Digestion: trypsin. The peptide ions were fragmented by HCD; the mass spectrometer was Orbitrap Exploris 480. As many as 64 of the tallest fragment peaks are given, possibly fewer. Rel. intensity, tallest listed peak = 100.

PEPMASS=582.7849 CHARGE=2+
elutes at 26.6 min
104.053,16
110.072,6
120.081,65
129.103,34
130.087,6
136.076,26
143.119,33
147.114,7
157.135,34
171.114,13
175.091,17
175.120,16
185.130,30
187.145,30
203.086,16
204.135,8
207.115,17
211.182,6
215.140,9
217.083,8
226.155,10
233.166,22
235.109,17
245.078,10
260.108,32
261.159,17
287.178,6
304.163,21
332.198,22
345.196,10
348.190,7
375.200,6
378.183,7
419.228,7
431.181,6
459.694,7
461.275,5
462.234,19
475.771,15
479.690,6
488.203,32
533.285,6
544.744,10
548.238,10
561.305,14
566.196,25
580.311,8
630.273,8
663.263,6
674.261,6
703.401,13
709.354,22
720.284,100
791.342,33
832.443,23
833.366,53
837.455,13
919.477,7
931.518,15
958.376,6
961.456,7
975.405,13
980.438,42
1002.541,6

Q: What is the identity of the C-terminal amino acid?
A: It is arginine (R).

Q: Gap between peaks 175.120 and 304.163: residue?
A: The gap amounts to 129.043; the matching residue is glutamate (E) at residue mass 129.043.

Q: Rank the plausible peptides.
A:
1. ALFLGDEDER [99%]

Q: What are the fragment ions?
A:
720.28: y_6
120.08: imm. F
833.37: y_7
980.44: y_8
157.14: a_2
185.13: b_2
332.20: b_3
304.16: y_2
175.12: y_1
548.24: y_4
663.26: y_5